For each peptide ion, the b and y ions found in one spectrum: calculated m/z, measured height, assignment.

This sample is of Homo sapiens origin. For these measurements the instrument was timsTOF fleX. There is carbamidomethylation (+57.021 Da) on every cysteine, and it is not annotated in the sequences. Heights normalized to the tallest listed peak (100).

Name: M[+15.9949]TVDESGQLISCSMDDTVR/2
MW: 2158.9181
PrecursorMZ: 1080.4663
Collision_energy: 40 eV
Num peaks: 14
348.159 64 b3
375.235 76 y3
490.262 61 y4
592.228 97 b5
605.289 29 y5
679.260 100 b6
823.361 79 y7
864.340 15 b8
977.424 86 b9
983.392 36 y8
1070.424 14 y9
1090.509 67 b10
1183.508 50 y10
1296.592 47 y11

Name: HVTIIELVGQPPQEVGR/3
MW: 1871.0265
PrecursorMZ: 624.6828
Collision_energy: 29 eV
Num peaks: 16
391.711 85 y7++
451.266 78 b4
453.276 67 b8++
481.787 13 b9++
564.350 32 b5
588.310 58 y5
685.363 34 y6
693.393 62 b6
782.416 81 y7
806.477 67 b7
905.545 48 b8
910.474 100 y8
962.567 54 b9
967.496 35 y9
1066.564 64 y10
1090.625 25 b10

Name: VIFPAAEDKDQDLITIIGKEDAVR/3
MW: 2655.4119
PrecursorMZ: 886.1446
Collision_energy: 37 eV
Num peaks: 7
500.793 100 y9++
528.318 70 b5
774.410 52 y7
885.470 62 b16++
887.495 58 y8
1000.579 18 y9
1029.539 91 y18++

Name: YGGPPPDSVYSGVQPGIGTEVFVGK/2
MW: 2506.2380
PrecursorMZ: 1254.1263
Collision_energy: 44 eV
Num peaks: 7
684.299 52 b7
836.451 35 y8
870.399 48 b9
1103.609 52 y11
1387.758 20 y14
1474.790 100 y15
1501.696 14 b15

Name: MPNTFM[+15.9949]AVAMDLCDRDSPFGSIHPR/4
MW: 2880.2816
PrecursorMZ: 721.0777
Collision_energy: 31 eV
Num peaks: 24
409.231 59 y3
455.748 75 y8++
499.264 63 y9++
522.315 27 y4
609.347 55 y5
634.828 76 y11++
666.368 41 y6
692.342 81 y12++
738.295 84 b6
772.357 63 y13++
809.332 85 b7
813.437 23 y7
828.899 68 y14++
886.413 88 y15++
908.400 11 b8
910.489 9 y8
942.891 97 b16++
951.933 71 y16++
979.438 45 b9
986.407 100 b17++
987.451 44 y17++
1036.986 64 y18++
1108.468 12 b19++
1136.978 53 b20++

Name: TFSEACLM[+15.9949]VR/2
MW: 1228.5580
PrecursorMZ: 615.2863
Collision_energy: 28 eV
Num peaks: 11
249.123 66 b2
274.187 69 y2
465.198 61 b4
534.307 53 y4
536.235 100 b5
694.337 89 y5
696.266 57 b6
765.375 68 y6
809.350 36 b7
894.417 9 y7
981.449 56 y8

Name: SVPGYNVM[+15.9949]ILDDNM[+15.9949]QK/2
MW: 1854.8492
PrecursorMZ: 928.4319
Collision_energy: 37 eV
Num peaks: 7
536.250 52 y4
618.288 93 b6
717.357 45 b7
864.392 86 b8
992.472 100 y8
1139.507 100 y9
1238.576 21 y10

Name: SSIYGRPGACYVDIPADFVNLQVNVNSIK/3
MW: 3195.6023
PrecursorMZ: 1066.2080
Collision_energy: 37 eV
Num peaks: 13
461.272 73 y4
656.311 73 b12++
674.383 71 y6
713.825 85 b13++
770.367 100 b14++
773.452 44 y7
829.449 73 y15++
885.991 53 y16++
901.510 31 y8
1034.994 70 b19++
1074.570 66 y19++
1128.637 54 y10
1368.676 26 b25++

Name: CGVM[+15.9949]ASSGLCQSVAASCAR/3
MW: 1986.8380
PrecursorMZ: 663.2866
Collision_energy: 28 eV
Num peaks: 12
406.187 40 y3
493.219 13 y4
564.256 55 y5
622.232 48 b6
635.293 100 y6
734.361 14 y7
766.286 56 b8
821.393 10 y8
879.370 30 b9
1039.401 45 b10
1109.483 13 y10
1167.459 11 b11

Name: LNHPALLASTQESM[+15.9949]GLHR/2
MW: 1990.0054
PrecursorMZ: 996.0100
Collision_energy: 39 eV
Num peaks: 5
646.367 100 b6
1074.500 46 y9
1161.532 62 y10
1232.569 34 y11
1275.669 39 b12

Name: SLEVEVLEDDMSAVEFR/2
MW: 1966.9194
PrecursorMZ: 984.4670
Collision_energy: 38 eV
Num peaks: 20
322.187 71 y2
330.166 61 b3
451.230 64 y3
550.298 38 y4
558.277 85 b5
621.336 57 y5
657.345 94 b6
708.367 100 y6
770.429 33 b7
839.408 79 y7
899.472 57 b8
954.435 31 y8
1014.499 83 b9
1069.462 67 y9
1129.526 40 b10
1198.505 61 y10
1260.566 44 b11
1311.589 54 y11
1410.657 56 y12
1517.704 62 b14

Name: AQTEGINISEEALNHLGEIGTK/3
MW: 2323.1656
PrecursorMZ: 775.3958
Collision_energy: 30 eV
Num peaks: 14
301.151 54 b3
418.266 48 y4
430.193 37 b4
600.299 57 b6
714.342 44 b7
749.381 47 y14++
805.923 55 y15++
827.426 34 b8
854.473 30 y8
862.944 96 y16++
919.486 23 y17++
947.997 24 y18++
1012.518 100 y19++
1063.042 90 y20++

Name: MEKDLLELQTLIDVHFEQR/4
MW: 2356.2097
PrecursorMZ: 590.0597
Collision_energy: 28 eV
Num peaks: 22
408.212 77 y6++
465.725 80 y7++
486.757 69 b8++
504.212 74 b4
522.267 91 y8++
550.786 90 b9++
578.809 58 y9++
579.289 23 y4
601.310 66 b10++
617.296 40 b5
629.333 88 y10++
693.362 48 y11++
716.347 33 y5
730.380 41 b6
749.904 69 y12++
815.416 100 y6
859.423 25 b7
930.443 37 y7
972.507 38 b8
1043.527 23 y8
1156.611 43 y9
1257.659 20 y10

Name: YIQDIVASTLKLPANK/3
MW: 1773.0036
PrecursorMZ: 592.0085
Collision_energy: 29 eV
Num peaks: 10
405.213 67 b3
486.298 58 y9++
542.330 65 y5
571.351 100 y11++
685.406 82 y13++
749.435 12 y14++
805.977 86 y15++
971.588 94 y9
1042.625 53 y10
1141.694 60 y11